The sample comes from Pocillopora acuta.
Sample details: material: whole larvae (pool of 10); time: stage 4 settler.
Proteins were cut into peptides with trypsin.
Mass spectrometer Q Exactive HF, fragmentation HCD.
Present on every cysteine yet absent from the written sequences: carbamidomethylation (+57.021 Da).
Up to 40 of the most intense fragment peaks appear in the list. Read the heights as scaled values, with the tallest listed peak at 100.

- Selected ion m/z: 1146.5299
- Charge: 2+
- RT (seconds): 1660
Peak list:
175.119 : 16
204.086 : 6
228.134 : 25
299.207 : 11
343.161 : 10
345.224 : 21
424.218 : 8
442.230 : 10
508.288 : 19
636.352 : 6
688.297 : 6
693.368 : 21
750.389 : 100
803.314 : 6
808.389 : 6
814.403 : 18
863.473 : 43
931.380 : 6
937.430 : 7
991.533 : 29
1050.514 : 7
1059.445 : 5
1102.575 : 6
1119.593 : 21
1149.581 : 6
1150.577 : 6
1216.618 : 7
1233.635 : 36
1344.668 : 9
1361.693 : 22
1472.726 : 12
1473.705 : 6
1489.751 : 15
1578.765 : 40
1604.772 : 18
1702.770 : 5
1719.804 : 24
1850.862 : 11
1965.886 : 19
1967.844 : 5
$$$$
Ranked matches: {"VGAVDMDDQQNQQIGGQYGIR": "very likely, 90%"}
Mods: none; Molecular formula: C94H150N30O35S; Calculated mass: 2291.0601 Da; Mass error: -6.5 ppm; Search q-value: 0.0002; Residues the ladder does not order: V1-A3, G19-I20
Peak assignments:
y(1) +R: 175.119
y(3) +GI: 345.224
y(4) +Y: 508.288
y(5) +Q: 636.352
y(6) +G: 693.368
y(7) +G: 750.389
y(8) +I: 863.473
y(9) +Q: 991.533
y(10) +Q: 1119.593
y(11) +N: 1233.635
y(12) +Q: 1361.693
y(13) +Q: 1489.751
y(14) +D: 1604.772
y(15) +D: 1719.804
y(17) +DM: 1965.886
b(3) +VGA: 228.134
b(5) +VD: 442.230
b(7) +MD: 688.297
b(9) +DQ: 931.380
b(10) +Q: 1059.445
y(11)-NH3: 1216.618
y(12)-NH3: 1344.668
y(13)-NH3: 1472.726
y(15)-NH3: 1702.770
b(5)-H2O: 424.218
internal GAVD: 343.161